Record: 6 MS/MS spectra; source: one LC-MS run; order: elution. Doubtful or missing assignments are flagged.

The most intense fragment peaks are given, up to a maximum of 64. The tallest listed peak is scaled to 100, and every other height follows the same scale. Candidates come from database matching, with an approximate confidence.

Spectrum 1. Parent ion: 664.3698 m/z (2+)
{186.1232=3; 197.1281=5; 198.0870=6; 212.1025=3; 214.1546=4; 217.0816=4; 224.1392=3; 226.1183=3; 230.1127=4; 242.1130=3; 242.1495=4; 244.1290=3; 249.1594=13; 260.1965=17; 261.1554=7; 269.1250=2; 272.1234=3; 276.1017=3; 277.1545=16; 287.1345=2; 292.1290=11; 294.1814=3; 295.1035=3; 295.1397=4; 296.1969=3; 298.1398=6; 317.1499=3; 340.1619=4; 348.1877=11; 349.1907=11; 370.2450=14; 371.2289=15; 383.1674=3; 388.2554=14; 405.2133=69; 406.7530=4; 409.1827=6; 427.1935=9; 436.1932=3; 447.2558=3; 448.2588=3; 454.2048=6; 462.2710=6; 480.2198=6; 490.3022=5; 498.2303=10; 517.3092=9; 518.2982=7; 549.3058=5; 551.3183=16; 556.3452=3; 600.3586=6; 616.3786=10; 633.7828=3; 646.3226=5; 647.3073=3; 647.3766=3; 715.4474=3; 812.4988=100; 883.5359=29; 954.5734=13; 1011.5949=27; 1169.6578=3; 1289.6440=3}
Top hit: GTGTGAAPVVASIAR 0.99
Mods: none
Calculated monoisotopic mass: 1326.7256 Da
Precursor error: -0.4 ppm
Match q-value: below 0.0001
Fragment matches:
- 198.0870: b3-H2O
- 212.1025: int. TGA-H2O
- 230.1127: int. TGA
- 287.1345: int. GTGA
- 296.1969: int. PVV
- 371.2289: int. VASI
- 406.7530: y8²⁺
- 427.1935: b6-H2O
- 498.2303: b7-H2O
- 517.3092: y5
- 616.3786: y6
- 715.4474: y7
- 812.4988: y8
- 883.5359: y9
- 954.5734: y10
- 1011.5949: y11
- 1169.6578: y13

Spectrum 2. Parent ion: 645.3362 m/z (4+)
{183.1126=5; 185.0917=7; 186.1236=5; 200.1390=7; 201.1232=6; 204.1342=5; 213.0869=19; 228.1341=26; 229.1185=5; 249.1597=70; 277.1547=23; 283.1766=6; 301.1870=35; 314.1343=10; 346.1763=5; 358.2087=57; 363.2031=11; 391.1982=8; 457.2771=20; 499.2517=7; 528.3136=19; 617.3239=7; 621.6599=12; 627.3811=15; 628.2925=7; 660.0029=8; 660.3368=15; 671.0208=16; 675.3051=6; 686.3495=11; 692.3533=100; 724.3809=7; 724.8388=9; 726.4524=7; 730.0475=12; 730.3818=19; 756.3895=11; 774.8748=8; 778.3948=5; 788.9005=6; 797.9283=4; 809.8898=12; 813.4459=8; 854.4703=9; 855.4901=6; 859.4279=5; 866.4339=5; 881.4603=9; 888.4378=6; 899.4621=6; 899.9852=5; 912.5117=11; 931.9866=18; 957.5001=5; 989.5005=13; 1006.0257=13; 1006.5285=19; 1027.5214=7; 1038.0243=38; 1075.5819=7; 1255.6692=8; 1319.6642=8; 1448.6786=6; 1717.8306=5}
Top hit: GGLYIPDTGKEKPM[Oxidation]YGEVVAVGPGK 0.99
Mods: oxidation on M14
Calculated monoisotopic mass: 2577.3149 Da
Precursor error: +0.3 ppm
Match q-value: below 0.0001
Fragment matches:
- 185.0917: int. PD-CO
- 186.1236: y2-H2O
- 200.1390: a3
- 201.1232: int. EV-CO
- 204.1342: y2
- 213.0869: int. PD
- 228.1341: b3
- 229.1185: int. EV
- 249.1597: int. LY-CO
- 277.1547: int. LY
- 283.1766: y3-H2O
- 301.1870: y3
- 314.1343: int. PDT
- 358.2087: y4
- 363.2031: a4
- 391.1982: b4
- 457.2771: y5
- 499.2517: int. PDTGK
- 528.3136: y6
- 621.6599: y18³⁺
- 627.3811: y7
- 628.2925: int. PDTGKE
- 660.0029: y19³⁺
- 660.3368: y13²⁺
- 692.3533: y20³⁺
- 724.3809: y14²⁺
- 726.4524: y8
- 730.0475: y21³⁺
- 730.3818: y21³⁺+i
- 788.9005: y15²⁺
- 855.4901: y9
- 881.4603: y17²⁺
- 899.9852: y18-CH4SO²⁺
- 912.5117: y10
- 931.9866: y18²⁺
- 957.5001: y19-CH4SO²⁺
- 989.5005: y19²⁺
- 1006.0257: y20-CH4SO²⁺
- 1006.5285: y20-CH4SO²⁺+i
- 1038.0243: y20²⁺
- 1075.5819: y11
- 1255.6692: y13-CH4SO
- 1319.6642: y13

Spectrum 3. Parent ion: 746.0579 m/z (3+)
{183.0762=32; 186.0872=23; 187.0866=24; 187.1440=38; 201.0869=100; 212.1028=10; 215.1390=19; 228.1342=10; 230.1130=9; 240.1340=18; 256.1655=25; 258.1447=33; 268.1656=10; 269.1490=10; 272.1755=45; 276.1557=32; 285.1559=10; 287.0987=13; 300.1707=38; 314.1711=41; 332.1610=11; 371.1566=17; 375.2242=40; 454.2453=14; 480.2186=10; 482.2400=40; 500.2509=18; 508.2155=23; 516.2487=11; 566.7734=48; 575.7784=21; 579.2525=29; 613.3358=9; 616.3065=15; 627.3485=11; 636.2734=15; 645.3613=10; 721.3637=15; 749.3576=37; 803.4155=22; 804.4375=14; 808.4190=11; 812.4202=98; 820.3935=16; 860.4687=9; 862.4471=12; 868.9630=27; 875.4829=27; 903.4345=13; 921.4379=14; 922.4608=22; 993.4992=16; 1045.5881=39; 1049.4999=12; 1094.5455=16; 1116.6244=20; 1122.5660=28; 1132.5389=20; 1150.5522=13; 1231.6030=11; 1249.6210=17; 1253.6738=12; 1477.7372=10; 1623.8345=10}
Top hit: EALWLPGTDHAGIATQTVVEK 0.99
Mods: none
Calculated monoisotopic mass: 2235.1535 Da
Precursor error: -0.7 ppm
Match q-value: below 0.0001
Fragment matches:
- 183.0762: b2-H2O
- 201.0869: b2
- 212.1028: int. TQ-H2O
- 230.1130: int. TQ
- 258.1447: y2-H2O
- 268.1656: int. LPG
- 272.1755: int. LW-CO
- 276.1557: y2
- 300.1707: int. LW
- 314.1711: b3
- 371.1566: int. PGTD
- 375.2242: y3
- 454.2453: int. WLPG
- 482.2400: b4-H2O
- 500.2509: b4
- 508.2155: int. PGTDH
- 579.2525: int. PGTDHA
- 613.3358: b5
- 627.3485: y12²⁺
- 803.4155: y16-H2O²⁺
- 812.4202: y16²⁺
- 868.9630: y17²⁺
- 875.4829: y8
- 1045.5881: y10
- 1116.6244: y11
- 1253.6738: y12
- 1623.8345: y16

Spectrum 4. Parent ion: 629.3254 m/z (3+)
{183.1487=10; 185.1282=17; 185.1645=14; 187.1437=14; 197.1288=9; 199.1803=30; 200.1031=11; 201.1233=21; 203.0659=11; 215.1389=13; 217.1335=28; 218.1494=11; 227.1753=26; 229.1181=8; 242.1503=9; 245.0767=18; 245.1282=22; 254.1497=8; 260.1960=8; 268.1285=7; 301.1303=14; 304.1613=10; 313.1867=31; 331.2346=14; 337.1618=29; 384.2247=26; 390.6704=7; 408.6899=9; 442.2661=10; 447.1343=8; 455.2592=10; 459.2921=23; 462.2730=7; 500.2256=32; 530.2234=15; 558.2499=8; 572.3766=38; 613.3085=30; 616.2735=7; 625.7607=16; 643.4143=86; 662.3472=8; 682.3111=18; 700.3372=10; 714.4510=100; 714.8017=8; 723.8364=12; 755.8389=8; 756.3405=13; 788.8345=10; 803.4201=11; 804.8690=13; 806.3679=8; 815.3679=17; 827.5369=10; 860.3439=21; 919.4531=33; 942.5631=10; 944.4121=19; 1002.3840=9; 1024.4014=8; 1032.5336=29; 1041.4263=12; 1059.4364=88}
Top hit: AQHYLSDEDLAALQAIK 0.99
Mods: none
Calculated monoisotopic mass: 1884.9581 Da
Precursor error: -2.0 ppm
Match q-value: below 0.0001
Fragment matches:
- 185.1282: int. LA
- 200.1031: b2
- 201.1233: int. LS
- 203.0659: int. SD
- 229.1181: int. DL
- 242.1503: int. LQ
- 245.0767: int. DE
- 260.1960: y2
- 301.1303: int. HY
- 313.1867: int. ALQ
- 331.2346: y3
- 337.1618: b3
- 384.2247: int. AALQ
- 442.2661: y4-NH3
- 447.1343: int. SDED
- 459.2921: y4
- 500.2256: b4
- 530.2234: b9²⁺
- 572.3766: y5
- 613.3085: b5
- 643.4143: y6
- 700.3372: b6
- 714.4510: y7
- 815.3679: b7
- 827.5369: y8
- 942.5631: y9
- 944.4121: b8
- 1041.4263: b9-H2O
- 1059.4364: b9

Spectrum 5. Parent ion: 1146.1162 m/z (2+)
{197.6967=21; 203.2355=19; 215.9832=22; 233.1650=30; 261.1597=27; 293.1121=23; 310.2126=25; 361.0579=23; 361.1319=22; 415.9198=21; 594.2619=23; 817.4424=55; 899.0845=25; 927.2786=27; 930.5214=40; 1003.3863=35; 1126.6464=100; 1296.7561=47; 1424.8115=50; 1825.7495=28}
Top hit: FLYETNVGAGLPVINTLNDLK 0.90
Mods: none
Calculated monoisotopic mass: 2290.2209 Da
Precursor error: -1.3 ppm
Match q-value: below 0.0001
Fragment matches:
- 233.1650: a2
- 261.1597: b2
- 293.1121: int. YE
- 310.2126: int. LPV
- 817.4424: y7
- 930.5214: y8
- 1126.6464: y10
- 1296.7561: y12
- 1424.8115: y14

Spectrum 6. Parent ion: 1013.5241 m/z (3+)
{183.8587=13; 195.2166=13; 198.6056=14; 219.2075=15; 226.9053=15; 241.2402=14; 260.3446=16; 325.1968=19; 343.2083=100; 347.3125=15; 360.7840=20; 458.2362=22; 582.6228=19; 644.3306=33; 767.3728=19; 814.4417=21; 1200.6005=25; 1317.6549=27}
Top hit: LLEM[Oxidation]GVPVVVALNMVDAAEEQGISVDPAR 0.30; LLEMGVPVVVALNM[Oxidation]VDAAEEQGISVDPAR 0.30; none of these 0.40
Fragment matches for the first candidate:
- 325.1968: y3-H2O
- 343.2083: y3
- 458.2362: y4
- 644.3306: y6
- 814.4417: y8

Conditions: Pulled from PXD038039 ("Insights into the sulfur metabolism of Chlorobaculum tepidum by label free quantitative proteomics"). Sample species: Chlorobaculum tepidum TLS. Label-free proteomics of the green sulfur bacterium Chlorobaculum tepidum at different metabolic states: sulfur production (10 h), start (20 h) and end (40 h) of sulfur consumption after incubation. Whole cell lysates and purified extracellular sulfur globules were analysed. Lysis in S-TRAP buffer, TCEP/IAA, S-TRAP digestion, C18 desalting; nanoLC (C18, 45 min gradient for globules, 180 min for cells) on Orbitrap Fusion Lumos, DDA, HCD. Recorded for this sample: material: whole cell lysate; time: 40 hours post incubation. The protease here was trypsin. Fragmentation mode: HCD.